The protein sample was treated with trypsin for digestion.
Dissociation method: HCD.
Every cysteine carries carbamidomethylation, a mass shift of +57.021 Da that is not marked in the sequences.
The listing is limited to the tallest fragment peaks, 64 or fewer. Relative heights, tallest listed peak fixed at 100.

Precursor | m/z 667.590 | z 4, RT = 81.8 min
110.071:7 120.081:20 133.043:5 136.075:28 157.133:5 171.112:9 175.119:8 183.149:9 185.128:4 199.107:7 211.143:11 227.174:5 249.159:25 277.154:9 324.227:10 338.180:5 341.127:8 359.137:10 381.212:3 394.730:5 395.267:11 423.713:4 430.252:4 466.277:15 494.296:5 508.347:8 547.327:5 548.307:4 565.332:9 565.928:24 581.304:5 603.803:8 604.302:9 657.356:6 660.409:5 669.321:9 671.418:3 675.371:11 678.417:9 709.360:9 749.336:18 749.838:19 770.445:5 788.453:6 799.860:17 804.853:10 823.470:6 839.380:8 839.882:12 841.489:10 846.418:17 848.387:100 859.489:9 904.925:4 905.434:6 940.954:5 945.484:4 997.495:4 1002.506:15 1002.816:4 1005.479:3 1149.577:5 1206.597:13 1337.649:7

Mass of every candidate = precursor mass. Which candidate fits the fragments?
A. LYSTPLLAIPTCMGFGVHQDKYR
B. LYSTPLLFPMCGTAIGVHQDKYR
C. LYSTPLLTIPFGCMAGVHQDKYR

It's A: LYSTPLLAIPTCMGFGVHQDKYR. Series b and y, matched ions: 23 for A, 12 for B and 12 for C.

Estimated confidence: firm, 99%
What each peak is:
m/z 175.119: y1
m/z 338.180: y2
m/z 466.277: y3
m/z 581.304: y4
m/z 709.360: y5
m/z 846.418: y6
m/z 423.713: y6++
m/z 945.484: y7
m/z 1002.506: y8
m/z 1149.577: y9
m/z 1206.597: y10
m/z 603.803: y10++
m/z 1337.649: y11
m/z 669.321: y11++
m/z 749.336: y12++
m/z 799.860: y13++
m/z 848.387: y14++
m/z 565.928: y14+++
m/z 904.925: y15++
m/z 277.154: b2
m/z 675.371: b6
m/z 788.453: b7
m/z 859.489: b8
m/z 839.380: y14-H2O++
m/z 839.882: y14-NH3++
m/z 657.356: b6-H2O
m/z 770.445: b7-H2O
m/z 249.159: a2
m/z 157.133: int(LA-CO)
m/z 171.112: int(TP-CO)
m/z 183.149: int(PL-CO)
m/z 185.128: int(LA)
m/z 199.107: int(TP)
m/z 211.143: int(PL)
m/z 227.174: int(LL)
m/z 324.227: int(PLL)
m/z 341.127: int(PTC-H2O)
m/z 359.137: int(PTC)
m/z 395.267: int(PLLA)
m/z 508.347: int(PLLAI)
m/z 110.071: immonium H
m/z 120.081: immonium F
m/z 133.043: immonium C(cam)
m/z 136.075: immonium Y
m/z 604.302: y10++ 13C
m/z 749.838: y12++ 13C
m/z 905.434: y15++ 13C